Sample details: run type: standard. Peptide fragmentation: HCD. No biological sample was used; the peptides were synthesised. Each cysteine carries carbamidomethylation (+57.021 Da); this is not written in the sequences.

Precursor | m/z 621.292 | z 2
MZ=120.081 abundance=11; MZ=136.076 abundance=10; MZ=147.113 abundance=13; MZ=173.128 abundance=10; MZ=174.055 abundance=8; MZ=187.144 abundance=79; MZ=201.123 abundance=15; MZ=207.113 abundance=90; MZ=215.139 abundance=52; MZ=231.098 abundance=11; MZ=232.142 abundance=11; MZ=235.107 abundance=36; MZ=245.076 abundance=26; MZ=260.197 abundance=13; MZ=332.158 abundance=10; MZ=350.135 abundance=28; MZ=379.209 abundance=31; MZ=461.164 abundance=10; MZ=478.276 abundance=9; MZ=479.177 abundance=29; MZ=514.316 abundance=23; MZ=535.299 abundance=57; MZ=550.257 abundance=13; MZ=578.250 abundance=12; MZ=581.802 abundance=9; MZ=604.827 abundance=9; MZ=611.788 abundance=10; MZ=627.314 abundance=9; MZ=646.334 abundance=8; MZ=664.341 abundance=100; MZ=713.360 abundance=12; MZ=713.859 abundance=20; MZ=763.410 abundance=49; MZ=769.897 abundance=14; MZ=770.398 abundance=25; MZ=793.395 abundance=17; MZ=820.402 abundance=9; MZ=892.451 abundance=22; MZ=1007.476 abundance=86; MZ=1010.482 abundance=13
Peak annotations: 232.142: y2+; 379.209: y3+; 478.276: y4+; 535.299: y5+; 664.341: y6+; 763.410: y7+; 892.451: y8+; 1007.476: y9+; 235.107: b2+; 350.135: b3+; 479.177: b4+; 578.250: b5+; 646.334: y6-H2O+; 461.164: b4-H2O+; 207.113: a2+; 245.076: int(DE); 120.081: imm(F)
Hits:
* SFDEVEGVFGR [0.99]
Modified residues: none | Chemical formula: C55H80N14O19 | Theoretical neutral mass: 1240.5724 Da